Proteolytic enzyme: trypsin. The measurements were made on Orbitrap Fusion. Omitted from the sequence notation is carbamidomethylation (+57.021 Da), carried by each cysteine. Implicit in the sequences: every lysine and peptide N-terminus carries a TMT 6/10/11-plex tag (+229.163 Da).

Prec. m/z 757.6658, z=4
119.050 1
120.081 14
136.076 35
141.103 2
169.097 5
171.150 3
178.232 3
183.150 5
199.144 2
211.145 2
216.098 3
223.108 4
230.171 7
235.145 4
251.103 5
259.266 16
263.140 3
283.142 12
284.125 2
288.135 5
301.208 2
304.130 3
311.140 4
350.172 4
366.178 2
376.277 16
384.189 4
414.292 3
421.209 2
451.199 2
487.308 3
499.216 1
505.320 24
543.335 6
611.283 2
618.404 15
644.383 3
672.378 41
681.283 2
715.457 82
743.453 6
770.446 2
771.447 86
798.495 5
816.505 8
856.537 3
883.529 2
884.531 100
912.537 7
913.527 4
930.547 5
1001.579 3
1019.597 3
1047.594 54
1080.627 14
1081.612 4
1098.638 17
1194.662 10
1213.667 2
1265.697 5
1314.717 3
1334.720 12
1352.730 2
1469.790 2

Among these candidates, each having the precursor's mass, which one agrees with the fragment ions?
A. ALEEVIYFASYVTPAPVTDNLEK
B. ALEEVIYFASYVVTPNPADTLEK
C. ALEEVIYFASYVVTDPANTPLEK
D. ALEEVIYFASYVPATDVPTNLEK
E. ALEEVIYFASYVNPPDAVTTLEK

C.

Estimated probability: 99%
Labelled peaks: 376.277 (y(1)) | 505.320 (y(2)) | 618.404 (y(3)) | 715.457 (y(4)) | 816.505 (y(5)) | 930.547 (y(6)) | 1001.579 (y(7)) | 1098.638 (y(8)) | 1213.667 (y(9)) | 1314.717 (y(10)) | 301.208 (b(1)) | 414.292 (b(2)) | 543.335 (b(3)) | 672.378 (b(4)) | 771.447 (b(5)) | 884.531 (b(6)) | 1047.594 (b(7)) | 1194.662 (b(8)) | 1265.697 (b(9)) | 1352.730 (b(10)) | 487.308 (y(2)-H2O) | 798.495 (y(5)-H2O) | 912.537 (y(6)-H2O) | 913.527 (y(6)-NH3) | 1080.627 (y(8)-H2O) | 1081.612 (y(8)-NH3) | 1334.720 (b(10)-H2O) | 644.383 (a(4)) | 743.453 (a(5)) | 856.537 (a(6)) | 1019.597 (a(7)) | 141.103 (PA-CO internal) | 169.097 (PA internal) | 171.150 (VV-CO internal) | 183.150 (PL-CO internal) | 199.144 (VV internal) | 211.145 (PL internal) | 216.098 (NT internal) | 223.108 (SY-CO internal) | 235.145 (YV-CO internal) | 251.103 (SY internal) | 263.140 (YV internal) | 283.142 (PAN internal) | 284.125 (DPA internal) | 311.140 (YF internal) | 350.172 (SYV internal) | 384.189 (PANT internal) | 421.209 (ASYV internal) | 120.081 (Imm-F) | 136.076 (Imm-Y) | 230.171 (intact tag)